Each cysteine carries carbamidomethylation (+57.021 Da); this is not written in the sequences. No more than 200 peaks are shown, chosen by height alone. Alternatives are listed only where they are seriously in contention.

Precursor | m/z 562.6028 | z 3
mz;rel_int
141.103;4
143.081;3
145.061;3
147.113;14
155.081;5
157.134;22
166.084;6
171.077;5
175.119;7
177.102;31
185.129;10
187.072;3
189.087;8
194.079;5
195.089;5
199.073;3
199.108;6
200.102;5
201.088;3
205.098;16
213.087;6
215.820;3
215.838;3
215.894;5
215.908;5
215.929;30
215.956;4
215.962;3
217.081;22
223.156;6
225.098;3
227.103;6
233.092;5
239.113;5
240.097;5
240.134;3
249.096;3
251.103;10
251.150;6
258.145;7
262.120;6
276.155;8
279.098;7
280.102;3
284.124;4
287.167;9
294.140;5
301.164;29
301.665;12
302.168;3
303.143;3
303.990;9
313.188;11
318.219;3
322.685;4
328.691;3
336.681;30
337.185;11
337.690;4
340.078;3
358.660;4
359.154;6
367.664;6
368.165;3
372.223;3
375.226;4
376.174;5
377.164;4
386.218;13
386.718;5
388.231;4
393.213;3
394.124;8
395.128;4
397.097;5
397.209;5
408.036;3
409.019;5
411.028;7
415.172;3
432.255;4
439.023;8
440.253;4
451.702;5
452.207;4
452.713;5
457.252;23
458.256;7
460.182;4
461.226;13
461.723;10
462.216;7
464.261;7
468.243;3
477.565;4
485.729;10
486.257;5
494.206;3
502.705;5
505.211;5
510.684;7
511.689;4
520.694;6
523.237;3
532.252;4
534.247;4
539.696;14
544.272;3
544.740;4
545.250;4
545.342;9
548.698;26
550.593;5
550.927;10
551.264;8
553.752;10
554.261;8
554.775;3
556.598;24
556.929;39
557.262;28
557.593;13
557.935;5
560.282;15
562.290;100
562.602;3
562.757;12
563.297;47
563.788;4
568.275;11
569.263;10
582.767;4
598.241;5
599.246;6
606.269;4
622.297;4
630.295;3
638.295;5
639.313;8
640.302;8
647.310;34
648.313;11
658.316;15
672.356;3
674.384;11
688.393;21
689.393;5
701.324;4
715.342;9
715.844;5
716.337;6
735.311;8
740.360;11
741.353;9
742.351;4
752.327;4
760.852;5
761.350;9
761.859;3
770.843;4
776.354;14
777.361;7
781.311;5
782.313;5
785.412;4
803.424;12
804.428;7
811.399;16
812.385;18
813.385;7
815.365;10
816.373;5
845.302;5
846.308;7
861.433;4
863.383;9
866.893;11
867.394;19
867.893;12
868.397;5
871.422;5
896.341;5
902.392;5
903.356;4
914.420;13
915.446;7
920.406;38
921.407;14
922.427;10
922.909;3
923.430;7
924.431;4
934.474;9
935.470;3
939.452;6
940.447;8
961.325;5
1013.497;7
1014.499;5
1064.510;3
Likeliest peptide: QQHQTEMEELREK
Est. probability: 0.99
Error: +1.6 ppm
Bonds covered: 8 of 12
Protein match: Golgin A4 (GOLGA4, A0A3Q1N365)
Location: 684-696
Protein's organism: Bos taurus
Measured neutral mass: 1684.787 Da
Residues the ladder does not order: H3-E6
Labelled peaks: 147.11 y1; 239.11 b2-H2O; 240.10 b2-NH3; 258.15 y2-H2O; 276.16 y2; 303.14 b5-H2O++; 328.69 y5-H2O++; 367.66 b6-H2O++; 368.17 b6-H2O++ M+1; 376.17 b3-H2O; 393.21 y6-H2O++; 432.26 y3; 505.21 b4-NH3; 545.34 y4; 556.60 precursor-H2O+++; 556.93 precursor-NH3+++; 557.26 precursor-NH3+++ M+1; 557.59 precursor-NH3+++ M+2; 562.60 precursor+++; 606.27 b5-NH3; 638.30 y10-NH3++; 674.38 y5; 715.34 y11++; 715.84 y11++ M+1; 735.31 b6-NH3; 752.33 b6; 761.35 b12-H2O++; 785.41 y6-H2O; 803.42 y6; 804.43 y6 M+1; 934.47 y7; 935.47 y7 M+1
Likely interfering peptide: GFGSESGDNVR, 2+, precursor 562.75. Ions: 175.12 y1; 205.10 b2; 262.12 b3; 388.23 y3; 560.28 y5; 647.31 y6; 776.35 y7; 863.38 y8; 920.41 y9

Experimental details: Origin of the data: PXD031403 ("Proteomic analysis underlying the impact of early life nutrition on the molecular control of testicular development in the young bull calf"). The origin of the sample is Bos taurus. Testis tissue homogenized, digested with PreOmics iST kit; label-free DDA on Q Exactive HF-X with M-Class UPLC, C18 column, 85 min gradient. Conditions of this sample: material: testes parenchyma. Proteolysis: trypsin. Fragmentation was done with HCD.